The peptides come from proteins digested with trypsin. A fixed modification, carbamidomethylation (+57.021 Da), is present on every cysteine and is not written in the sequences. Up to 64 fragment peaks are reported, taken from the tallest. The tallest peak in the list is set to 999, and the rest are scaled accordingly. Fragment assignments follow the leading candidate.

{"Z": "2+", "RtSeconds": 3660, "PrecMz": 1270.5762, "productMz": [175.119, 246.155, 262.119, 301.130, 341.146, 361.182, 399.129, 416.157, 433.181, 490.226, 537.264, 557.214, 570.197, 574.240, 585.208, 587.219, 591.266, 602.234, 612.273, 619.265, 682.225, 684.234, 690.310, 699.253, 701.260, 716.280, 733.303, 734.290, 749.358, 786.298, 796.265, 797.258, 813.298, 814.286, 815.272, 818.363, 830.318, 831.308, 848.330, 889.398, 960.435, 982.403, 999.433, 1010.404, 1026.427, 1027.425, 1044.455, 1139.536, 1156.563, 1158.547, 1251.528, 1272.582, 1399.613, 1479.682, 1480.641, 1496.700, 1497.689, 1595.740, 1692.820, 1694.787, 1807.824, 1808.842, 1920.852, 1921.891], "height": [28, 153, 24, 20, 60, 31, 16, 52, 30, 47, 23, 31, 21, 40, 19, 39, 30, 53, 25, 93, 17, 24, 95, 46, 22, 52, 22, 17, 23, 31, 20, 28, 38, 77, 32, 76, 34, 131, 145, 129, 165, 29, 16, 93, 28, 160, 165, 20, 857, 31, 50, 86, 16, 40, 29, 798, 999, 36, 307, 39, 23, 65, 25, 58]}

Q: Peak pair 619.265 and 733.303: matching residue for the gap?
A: Delta = 114.038; match: asparagine (N) (residue mass 114.043).

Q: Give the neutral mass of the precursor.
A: It is 2539.138 Da, since (m/z − 1.00728) × 2 gives that value.

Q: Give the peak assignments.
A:
  175.12 y1+ +R
  246.16 y2+ +A
  361.18 y3+ +D
  490.23 y4+ +E
  690.31 y6+ +AE
  818.36 y7+ +Q
  889.40 y8+ +A
  960.44 y9+ +A
  1156.56 y11+ +PV
  1496.70 y14+ +PQD
  1692.82 y16+ +PV
  1807.82 y17+ +D
  262.12 b2+ +FN
  433.18 b4+ +GN
  619.27 b5+ +W
  733.30 b6+ +N
  848.33 b7+ +D
  1044.46 b9+ +PV
  1921.89 b18+
  1139.54 y11-NH3+
  1479.68 y14-NH3+
  301.13 b3-H2O+
  416.16 b4-NH3+
  602.23 b5-NH3+
  716.28 b6-NH3+
  830.32 b7-H2O+
  831.31 b7-NH3+
  1026.43 b9-H2O+
  1027.43 b9-NH3+
  591.27 a5+
  341.15 internal PQD
  537.26 internal PVPQD

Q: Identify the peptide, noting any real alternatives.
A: FNGNWNDPVPQDPVAAQAEEDAR
Probability correct: 99%

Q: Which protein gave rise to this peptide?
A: MYG1 protein (SMACR_06284, A0A8S9A3L3), residues 178 to 200.